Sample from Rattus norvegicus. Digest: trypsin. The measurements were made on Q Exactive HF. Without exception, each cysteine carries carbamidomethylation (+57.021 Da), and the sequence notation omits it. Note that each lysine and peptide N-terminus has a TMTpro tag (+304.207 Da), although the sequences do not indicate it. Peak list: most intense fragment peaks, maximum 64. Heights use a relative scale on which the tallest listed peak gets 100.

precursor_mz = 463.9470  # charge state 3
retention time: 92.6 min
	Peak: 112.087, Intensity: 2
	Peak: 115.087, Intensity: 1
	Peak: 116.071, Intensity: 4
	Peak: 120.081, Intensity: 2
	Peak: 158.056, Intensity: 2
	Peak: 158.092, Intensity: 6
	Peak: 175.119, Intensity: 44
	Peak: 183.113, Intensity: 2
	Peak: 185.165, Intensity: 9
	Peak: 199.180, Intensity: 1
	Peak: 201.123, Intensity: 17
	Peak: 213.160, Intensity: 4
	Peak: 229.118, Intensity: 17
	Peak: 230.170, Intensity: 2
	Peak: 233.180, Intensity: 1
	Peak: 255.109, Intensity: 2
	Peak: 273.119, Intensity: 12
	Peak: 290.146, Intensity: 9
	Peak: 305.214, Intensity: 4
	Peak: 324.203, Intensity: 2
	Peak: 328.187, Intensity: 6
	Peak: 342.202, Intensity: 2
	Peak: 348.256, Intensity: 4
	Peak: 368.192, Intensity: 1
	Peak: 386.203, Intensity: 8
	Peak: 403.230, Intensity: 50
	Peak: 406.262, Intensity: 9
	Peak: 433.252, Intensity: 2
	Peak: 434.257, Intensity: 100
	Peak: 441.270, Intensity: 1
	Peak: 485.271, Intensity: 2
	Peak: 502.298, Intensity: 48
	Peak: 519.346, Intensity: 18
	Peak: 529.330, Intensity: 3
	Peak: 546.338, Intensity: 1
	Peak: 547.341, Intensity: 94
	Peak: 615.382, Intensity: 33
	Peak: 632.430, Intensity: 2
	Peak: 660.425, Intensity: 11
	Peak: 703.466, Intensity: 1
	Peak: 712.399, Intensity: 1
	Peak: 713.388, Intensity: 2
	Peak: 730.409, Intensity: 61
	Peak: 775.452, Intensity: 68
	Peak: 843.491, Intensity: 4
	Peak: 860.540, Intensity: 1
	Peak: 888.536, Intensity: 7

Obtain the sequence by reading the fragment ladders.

Since the precursor at m/z 463.9470 has charge 3+, its neutral mass is 1388.819 Da.

y series (read from the C-terminus; start 19.018, water plus a proton):
y1 175.119: +156.101 = R
y2 290.146: +115.027 = D
y3 403.230: +113.084 = L/I
y4 502.298: +99.068 = V
y5 615.382: +113.084 = L/I
y6 730.409: +115.027 = D
y7 843.491: +113.082 = L/I
From the last y ion to the intact peptide (MH+): 546.34 = a gap (could be E + L/I, after taking off the terminal +304.21, in either order)

b ions read from the N-terminal end; the starting point is a proton (1.007):
b1 434.257: +433.250 = E with the terminal +304.21
b2 547.341: +113.084 = L/I
b3 660.425: +113.084 = L/I
b4 775.452: +115.027 = D
b5 888.536: +113.084 = L/I

Matched to EIIDLVLDR, 1388.820 Da calc. These steps cannot tell L from I.

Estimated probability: 99%
Fragment ions:
112.087  imm. R-NH3
158.092  y(1)-NH3
175.119  y(1)
185.165  internal LV-CO
201.123  internal ID-CO
213.160  internal LV
229.118  internal ID
273.119  y(2)-NH3
290.146  y(2)
305.214  tag ion
328.187  internal DLV
342.202  internal IID
386.203  y(3)-NH3
403.230  y(3)
406.262  a(1)
434.257  b(1)
441.270  internal IDLV
485.271  y(4)-NH3
502.298  y(4)
519.346  a(2)
529.330  b(2)-H2O
547.341  b(2)
615.382  y(5)
632.430  a(3)
660.425  b(3)
712.399  y(6)-H2O
713.388  y(6)-NH3
730.409  y(6)
775.452  b(4)
843.491  y(7)
860.540  a(5)
888.536  b(5)